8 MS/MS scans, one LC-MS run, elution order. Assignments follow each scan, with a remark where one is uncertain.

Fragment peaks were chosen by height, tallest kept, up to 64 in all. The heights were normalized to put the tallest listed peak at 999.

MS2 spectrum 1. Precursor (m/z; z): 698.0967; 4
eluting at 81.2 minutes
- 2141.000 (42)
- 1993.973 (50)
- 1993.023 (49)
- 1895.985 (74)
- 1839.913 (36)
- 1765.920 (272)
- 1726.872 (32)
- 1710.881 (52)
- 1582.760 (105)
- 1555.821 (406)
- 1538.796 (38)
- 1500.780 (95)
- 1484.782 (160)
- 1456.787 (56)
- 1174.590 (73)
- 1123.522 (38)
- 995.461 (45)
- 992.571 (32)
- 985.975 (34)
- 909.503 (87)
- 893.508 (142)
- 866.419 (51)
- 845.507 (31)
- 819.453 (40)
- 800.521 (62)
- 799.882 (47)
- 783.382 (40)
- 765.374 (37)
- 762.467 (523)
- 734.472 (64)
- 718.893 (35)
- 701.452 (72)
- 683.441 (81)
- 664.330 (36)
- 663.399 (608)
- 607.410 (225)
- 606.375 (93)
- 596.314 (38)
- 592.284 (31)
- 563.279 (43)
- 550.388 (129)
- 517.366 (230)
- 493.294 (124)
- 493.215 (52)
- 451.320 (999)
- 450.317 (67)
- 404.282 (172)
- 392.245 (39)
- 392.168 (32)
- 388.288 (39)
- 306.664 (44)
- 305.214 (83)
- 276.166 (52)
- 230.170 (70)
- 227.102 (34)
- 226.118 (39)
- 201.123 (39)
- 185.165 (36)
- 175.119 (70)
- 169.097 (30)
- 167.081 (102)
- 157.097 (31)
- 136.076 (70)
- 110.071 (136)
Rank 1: [TMTpro]-STIGVM[Oxidation]VT[Phospho]ASHNPEEDNGVK[TMTpro]
How sure: 50%
Other candidates: [TMTpro]-STIGVM[Oxidation]VTAS[Phospho]HNPEEDNGVK[TMTpro] (prob. 45%)
The site of the modification is ambiguous.
Interpreted peaks, taking the likeliest candidate:
110.071: H immonium
157.097: internal GV
227.102: internal PE
305.214: intact tag
392.245: b1
451.320: y1
493.294: b2
550.388: y2
596.314: y8++
606.375: b3
607.410: y3
663.399: b4
734.472: a5
762.467: b5
765.374: y11++
799.882: b12++
819.453: y5-NH3
845.507: b6-CH4SO
909.503: b6
985.975: b16-H3PO4++
1174.590: y8-NH3
1500.780: b12-H3PO4
1726.872: b14-H3PO4

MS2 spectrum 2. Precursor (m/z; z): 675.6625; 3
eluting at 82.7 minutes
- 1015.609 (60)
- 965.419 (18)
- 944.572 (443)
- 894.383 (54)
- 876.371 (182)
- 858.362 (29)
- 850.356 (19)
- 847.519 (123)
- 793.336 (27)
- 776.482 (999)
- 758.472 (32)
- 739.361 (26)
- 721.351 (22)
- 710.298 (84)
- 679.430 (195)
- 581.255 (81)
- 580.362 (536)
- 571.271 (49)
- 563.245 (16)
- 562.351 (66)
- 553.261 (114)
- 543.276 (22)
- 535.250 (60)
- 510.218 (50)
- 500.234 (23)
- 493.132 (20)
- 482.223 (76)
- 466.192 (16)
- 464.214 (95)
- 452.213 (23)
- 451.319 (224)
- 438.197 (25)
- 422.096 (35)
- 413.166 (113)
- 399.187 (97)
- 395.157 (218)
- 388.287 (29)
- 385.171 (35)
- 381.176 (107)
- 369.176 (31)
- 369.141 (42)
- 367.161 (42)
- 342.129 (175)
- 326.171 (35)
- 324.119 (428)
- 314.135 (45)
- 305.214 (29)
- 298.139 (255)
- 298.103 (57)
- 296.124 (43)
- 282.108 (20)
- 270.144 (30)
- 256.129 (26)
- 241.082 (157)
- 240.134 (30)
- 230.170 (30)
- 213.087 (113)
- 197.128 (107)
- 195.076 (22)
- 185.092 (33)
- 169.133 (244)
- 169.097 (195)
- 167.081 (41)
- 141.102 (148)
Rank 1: [Acetyl]-S[Phospho]ETAPAETTAPAPVEK[TMTpro]
How sure: 90%
Other candidates: [Acetyl]-SET[Phospho]APAETTAPAPVEK[TMTpro] (prob. 5%)
The site of the modification is ambiguous.
Interpreted peaks, taking the likeliest candidate:
141.102: internal AP-CO
169.097: internal AP
169.133: internal PV-CO
197.128: internal PV
240.134: internal APA
241.082: b2-H3PO4
270.144: internal TAP
298.139: internal PAE
305.214: intact tag
326.171: internal PVE
342.129: b3-H3PO4
369.176: internal APAE
399.187: internal ETAP
413.166: b4-H3PO4
422.096: b3-H2O
451.319: y1
493.132: b4-H2O
500.234: internal PAETT
510.218: b5-H3PO4
562.351: y2-H2O
571.271: internal PAETTA
580.362: y2
581.255: b6-H3PO4
679.430: y3
710.298: b7-H3PO4
758.472: y4-H2O
776.482: y4
847.519: y5
944.572: y6
1015.609: y7

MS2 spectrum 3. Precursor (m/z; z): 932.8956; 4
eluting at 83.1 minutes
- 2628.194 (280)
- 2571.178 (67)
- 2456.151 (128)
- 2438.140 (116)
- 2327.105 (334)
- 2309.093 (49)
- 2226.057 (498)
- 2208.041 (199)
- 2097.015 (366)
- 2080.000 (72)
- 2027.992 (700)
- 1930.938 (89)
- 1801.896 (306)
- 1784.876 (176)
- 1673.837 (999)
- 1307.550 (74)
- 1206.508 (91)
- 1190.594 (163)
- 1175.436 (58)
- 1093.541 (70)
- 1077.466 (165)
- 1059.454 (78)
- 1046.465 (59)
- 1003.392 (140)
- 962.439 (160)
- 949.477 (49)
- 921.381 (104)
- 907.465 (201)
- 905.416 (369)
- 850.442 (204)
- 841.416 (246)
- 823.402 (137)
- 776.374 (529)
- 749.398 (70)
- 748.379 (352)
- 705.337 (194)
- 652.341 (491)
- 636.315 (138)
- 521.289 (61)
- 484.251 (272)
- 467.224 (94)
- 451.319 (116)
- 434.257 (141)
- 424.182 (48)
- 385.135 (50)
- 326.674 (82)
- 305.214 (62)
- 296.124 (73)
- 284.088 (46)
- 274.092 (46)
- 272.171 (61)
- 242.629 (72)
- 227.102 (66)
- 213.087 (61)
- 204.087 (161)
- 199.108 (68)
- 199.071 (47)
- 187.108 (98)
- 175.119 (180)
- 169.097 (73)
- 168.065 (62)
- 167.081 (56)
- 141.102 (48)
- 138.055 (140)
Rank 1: [TMTpro]-ESDS[Phospho]AEGDETES[Phospho]PEQPTREPWGPTPAPPDR
How sure: 99%
Interpreted peaks:
141.102: internal PA-CO
169.097: internal PA
175.119: y1
199.108: internal PT
213.087: internal PD
227.102: internal PE
242.629: y4++
305.214: intact tag
326.674: y6++
434.257: b1
467.224: y4-NH3
484.251: y4
521.289: b2
636.315: b3
652.341: y6
705.337: b4-H3PO4
776.374: b5-H3PO4
850.442: y8
905.416: b6-H3PO4
907.465: y9
962.439: b7-H3PO4
1003.392: b6
1077.466: b8-H3PO4
1093.541: y10
1175.436: b8
1190.594: y11
1206.508: b9-H3PO4
1307.550: b10-H3PO4
1673.837: y15
1784.876: y16-NH3
1801.896: y16
1930.938: y17
2027.992: y18
2097.015: y19-H3PO4
2226.057: y20-H3PO4
2327.105: y21-H3PO4
2456.151: y22-H3PO4
2571.178: y23-H3PO4
2628.194: y24-H3PO4

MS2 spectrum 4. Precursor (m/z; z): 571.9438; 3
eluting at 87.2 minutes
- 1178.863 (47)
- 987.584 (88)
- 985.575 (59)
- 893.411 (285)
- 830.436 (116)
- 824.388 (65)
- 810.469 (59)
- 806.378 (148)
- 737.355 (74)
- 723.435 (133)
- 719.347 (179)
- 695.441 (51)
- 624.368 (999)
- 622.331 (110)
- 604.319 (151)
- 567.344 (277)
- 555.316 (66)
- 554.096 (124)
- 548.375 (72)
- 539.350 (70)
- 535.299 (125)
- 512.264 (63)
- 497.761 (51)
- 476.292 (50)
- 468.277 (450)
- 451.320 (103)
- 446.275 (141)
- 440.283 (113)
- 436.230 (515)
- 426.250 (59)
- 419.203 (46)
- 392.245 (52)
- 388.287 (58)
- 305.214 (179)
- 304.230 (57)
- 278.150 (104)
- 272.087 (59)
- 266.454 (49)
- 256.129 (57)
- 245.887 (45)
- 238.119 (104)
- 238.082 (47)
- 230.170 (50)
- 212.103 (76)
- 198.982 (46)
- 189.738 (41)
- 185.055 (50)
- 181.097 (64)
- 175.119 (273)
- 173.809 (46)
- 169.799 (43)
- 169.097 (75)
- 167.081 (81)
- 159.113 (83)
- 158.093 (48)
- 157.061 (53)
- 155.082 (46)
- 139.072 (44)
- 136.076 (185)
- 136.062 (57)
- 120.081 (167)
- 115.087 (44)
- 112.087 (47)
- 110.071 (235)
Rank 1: [TMTpro]-YVGVSS[Phospho]DSVGGFR
How sure: 80%
Other candidates: [TMTpro]-YVGVS[Phospho]SDSVGGFR (prob. 10%); [TMTpro]-YVGVSSDS[Phospho]VGGFR (prob. 5%)
The site of the modification is ambiguous.
Interpreted peaks, taking the likeliest candidate:
112.087: R-NH3 immonium
120.081: F immonium
136.076: Y immonium
158.093: y1-NH3
175.119: y1
305.214: intact tag
419.203: y4-NH3
436.230: y4
440.283: a1
468.277: b1
535.299: y5
539.350: a2
567.344: b2
604.319: y6-H2O
622.331: y6
624.368: b3
695.441: a4
719.347: y7-H2O
723.435: b4
737.355: y7
806.378: y8-H3PO4
810.469: b5
893.411: y9-H3PO4

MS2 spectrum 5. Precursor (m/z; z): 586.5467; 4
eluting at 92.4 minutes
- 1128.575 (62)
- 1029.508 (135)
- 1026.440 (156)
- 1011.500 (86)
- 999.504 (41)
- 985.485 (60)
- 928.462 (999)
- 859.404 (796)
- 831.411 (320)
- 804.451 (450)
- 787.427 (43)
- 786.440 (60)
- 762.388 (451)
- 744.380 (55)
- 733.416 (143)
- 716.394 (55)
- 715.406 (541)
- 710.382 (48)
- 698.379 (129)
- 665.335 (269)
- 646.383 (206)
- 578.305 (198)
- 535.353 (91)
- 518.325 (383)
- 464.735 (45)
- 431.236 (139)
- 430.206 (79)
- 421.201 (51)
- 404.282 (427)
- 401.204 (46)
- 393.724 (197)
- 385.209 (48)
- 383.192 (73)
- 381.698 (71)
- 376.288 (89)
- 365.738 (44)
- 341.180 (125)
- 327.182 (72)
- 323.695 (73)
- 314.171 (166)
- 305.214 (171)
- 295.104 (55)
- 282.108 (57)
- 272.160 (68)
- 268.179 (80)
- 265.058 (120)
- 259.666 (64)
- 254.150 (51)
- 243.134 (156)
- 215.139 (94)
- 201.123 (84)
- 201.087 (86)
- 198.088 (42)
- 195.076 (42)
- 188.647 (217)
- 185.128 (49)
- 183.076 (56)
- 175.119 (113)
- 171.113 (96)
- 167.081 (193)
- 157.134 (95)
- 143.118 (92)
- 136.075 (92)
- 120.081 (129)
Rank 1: [TMTpro]-VNQSALEAVTPS[Phospho]PSFQQR
How sure: 99%
Interpreted peaks:
120.081: F immonium
143.118: internal AV-CO
157.134: internal AL-CO
171.113: internal AV
175.119: y1
183.076: internal EA-H2O
185.128: internal AL
201.087: internal EA
201.123: internal VT
215.139: internal LE-CO
243.134: internal LE
254.150: internal SAL-H2O
265.058: internal PS[Phospho]
272.160: internal SAL
305.214: intact tag
314.171: internal ALE
376.288: a1
381.698: y6++
385.209: internal ALEA
401.204: internal SALE
404.282: b1
431.236: y3
464.735: y8-H3PO4++
518.325: b2
578.305: y4
646.383: b3
665.335: y5
715.406: b4-H2O
716.394: b4-NH3
733.416: b4
744.380: y6-H2O
762.388: y6
786.440: b5-H2O
787.427: b5-NH3
804.451: b5
831.411: y7-H3PO4
928.462: y8-H3PO4
1026.440: y8
1029.508: y9-H3PO4
1128.575: y10-H3PO4

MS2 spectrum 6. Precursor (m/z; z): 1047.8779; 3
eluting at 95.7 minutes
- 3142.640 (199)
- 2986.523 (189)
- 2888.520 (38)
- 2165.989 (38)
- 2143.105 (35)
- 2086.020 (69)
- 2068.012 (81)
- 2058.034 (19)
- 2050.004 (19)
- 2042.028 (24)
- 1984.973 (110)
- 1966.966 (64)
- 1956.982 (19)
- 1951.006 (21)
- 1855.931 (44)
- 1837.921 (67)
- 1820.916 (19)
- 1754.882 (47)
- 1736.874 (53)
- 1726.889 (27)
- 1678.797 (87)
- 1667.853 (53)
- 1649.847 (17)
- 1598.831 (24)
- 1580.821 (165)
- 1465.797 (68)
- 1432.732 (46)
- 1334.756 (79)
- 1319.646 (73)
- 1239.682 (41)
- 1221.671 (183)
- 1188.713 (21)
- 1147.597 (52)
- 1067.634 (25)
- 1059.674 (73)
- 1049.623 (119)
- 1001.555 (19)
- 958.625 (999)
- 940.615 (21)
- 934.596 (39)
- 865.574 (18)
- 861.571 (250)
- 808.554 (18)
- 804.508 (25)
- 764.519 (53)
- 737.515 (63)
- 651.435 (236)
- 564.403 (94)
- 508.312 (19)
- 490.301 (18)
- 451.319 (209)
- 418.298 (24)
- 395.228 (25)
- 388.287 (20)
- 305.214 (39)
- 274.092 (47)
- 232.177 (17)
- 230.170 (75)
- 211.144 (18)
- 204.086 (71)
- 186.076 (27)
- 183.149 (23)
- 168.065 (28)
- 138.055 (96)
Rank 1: [TMTpro]-K[TMTpro]AGS[Phospho]DGDIMDSSTETPPISIK[TMTpro]
How sure: 99%
Interpreted peaks:
183.149: internal PI-CO
211.144: internal PI
305.214: intact tag
395.228: internal PPIS
451.319: y1
508.312: internal PPISI
564.403: y2
651.435: y3
737.515: b1
764.519: y4
808.554: b2
861.571: y5
865.574: b3
934.596: b4-H3PO4
940.615: y6-H2O
958.625: y6
1049.623: b5-H3PO4
1059.674: y7
1147.597: b5
1188.713: y8
1221.671: b7-H3PO4
1319.646: b7
1334.756: b8-H3PO4
1432.732: b8
1465.797: b9-H3PO4
1580.821: b10-H3PO4
1667.853: b11-H3PO4
1678.797: b10
1754.882: b12-H3PO4
1855.931: b13-H3PO4
1984.973: b14-H3PO4
2086.020: b15-H3PO4
2165.989: b15-H2O

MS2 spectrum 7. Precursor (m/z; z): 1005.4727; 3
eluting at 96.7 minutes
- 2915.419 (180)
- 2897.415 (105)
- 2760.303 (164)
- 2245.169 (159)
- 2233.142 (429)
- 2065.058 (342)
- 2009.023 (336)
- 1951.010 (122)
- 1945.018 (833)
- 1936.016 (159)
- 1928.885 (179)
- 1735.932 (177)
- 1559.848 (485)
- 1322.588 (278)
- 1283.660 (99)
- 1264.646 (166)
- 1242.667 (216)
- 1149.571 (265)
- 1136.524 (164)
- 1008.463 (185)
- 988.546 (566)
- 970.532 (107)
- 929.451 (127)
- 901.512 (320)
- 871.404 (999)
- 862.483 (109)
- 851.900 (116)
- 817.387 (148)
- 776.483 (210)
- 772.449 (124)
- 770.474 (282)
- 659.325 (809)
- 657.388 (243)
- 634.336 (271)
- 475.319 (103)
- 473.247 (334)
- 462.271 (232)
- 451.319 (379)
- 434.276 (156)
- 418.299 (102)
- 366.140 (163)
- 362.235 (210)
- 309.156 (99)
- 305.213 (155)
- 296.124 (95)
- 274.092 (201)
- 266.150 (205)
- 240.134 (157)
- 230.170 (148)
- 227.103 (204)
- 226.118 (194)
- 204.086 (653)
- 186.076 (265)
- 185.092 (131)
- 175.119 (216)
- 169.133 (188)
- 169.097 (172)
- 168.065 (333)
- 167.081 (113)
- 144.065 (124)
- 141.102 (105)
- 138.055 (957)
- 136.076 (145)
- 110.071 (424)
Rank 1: [TMTpro]-GPPTLMSPES[Phospho]PTLGEGAHPDWPGGSR
How sure: 99%
Interpreted peaks:
110.071: H immonium
175.119: y1
305.213: intact tag
362.235: b1
473.247: y5
657.388: b4
659.325: y6
770.474: b5
817.387: y16++
851.900: y17-H3PO4++
871.404: y8
901.512: b6
970.532: b7-H2O
988.546: b7
1008.463: y9
1136.524: y11
1283.660: b10-H3PO4
1322.588: y13
1928.885: y19-H3PO4

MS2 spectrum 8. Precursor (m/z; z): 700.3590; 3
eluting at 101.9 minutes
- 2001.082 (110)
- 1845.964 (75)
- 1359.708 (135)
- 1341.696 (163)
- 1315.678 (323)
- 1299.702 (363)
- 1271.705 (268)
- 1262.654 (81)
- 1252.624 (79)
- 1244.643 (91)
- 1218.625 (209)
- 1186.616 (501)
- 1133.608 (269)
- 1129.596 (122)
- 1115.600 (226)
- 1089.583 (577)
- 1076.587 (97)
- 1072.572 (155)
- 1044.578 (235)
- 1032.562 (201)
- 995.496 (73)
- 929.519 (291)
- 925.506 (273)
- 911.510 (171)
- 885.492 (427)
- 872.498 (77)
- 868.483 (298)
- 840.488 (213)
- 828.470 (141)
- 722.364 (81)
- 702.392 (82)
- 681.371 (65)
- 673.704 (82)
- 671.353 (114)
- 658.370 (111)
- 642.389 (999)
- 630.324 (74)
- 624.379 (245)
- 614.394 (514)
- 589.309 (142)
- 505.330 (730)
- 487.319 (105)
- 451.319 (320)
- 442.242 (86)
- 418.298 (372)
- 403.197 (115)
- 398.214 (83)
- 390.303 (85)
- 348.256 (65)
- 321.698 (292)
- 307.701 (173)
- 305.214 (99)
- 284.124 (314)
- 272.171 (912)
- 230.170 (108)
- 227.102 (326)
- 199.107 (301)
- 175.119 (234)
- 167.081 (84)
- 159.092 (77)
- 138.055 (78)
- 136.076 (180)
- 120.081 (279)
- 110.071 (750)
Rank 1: [TMTpro]-LSHPEGFGGLIFTS[Phospho]PR
How sure: 95%
Interpreted peaks:
110.071: H immonium
120.081: F immonium
175.119: y1
199.107: internal PE-CO
227.102: internal PE
272.171: y2
284.124: internal PEG
305.214: intact tag
321.698: b3++
390.303: a1
418.298: b1
442.242: y4-H3PO4
487.319: b2-H2O
505.330: b2
589.309: y5-H3PO4
614.394: a3
624.379: b3-H2O
642.389: b3
702.392: y6-H3PO4
840.488: a5
868.483: b5
872.498: y8-H3PO4
925.506: b6
929.519: y9-H3PO4
1044.578: a7
1072.572: b7
1076.587: y10-H3PO4
1129.596: b8
1133.608: y11-H3PO4
1186.616: b9
1262.654: y12-H3PO4
1271.705: a10
1299.702: b10
1359.708: y13-H3PO4

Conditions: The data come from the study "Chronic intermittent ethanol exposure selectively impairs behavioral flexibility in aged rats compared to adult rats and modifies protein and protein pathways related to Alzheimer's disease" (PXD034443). The sample was prepared from Rattus norvegicus. Experimental condition: material: hippocampus; time: young adult (8 weeks old at start); extract: phosphopeptide enrichment; tmt mix: ethanol gavage and water gavage rats; fraction: 3. The proteins had been digested by trypsin. Spectra were acquired on Q Exactive HF.